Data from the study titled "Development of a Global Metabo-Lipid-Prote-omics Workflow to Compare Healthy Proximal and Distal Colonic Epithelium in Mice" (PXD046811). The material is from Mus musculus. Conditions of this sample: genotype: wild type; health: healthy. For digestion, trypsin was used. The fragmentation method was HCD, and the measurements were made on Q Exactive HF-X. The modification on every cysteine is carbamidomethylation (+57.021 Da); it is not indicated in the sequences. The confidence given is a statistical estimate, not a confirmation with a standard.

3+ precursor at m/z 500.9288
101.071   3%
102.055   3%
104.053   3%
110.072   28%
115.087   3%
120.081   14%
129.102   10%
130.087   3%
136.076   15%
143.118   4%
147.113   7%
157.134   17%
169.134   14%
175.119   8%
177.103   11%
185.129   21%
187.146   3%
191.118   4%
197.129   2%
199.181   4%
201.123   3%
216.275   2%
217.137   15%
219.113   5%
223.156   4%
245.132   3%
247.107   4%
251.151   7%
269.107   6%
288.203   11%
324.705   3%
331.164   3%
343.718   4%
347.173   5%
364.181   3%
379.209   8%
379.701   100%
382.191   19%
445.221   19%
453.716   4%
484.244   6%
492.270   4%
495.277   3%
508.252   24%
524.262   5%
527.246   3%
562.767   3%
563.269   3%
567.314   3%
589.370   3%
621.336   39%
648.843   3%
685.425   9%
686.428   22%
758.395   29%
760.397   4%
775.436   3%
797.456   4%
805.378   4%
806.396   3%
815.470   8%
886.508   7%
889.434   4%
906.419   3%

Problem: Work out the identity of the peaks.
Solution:
175.119: y1
288.203: y2
589.370: y5
775.436: y7
567.314: y10^2+
648.843: y11^2+
379.209: y7-18^2+
886.508: y8-17
177.103: a2
102.055: imm(E)
120.081: imm(F)
136.076: imm(Y)

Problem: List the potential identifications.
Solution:
- GFYTEKDASTLIR (confidence 99%)
Probable second peptide in the scan: LMHLEFGR (2+, m/z 501.76): b2 245.132, b3 382.191, b4 495.277, y4 508.252, y5 621.336, y6 758.395, y7 889.434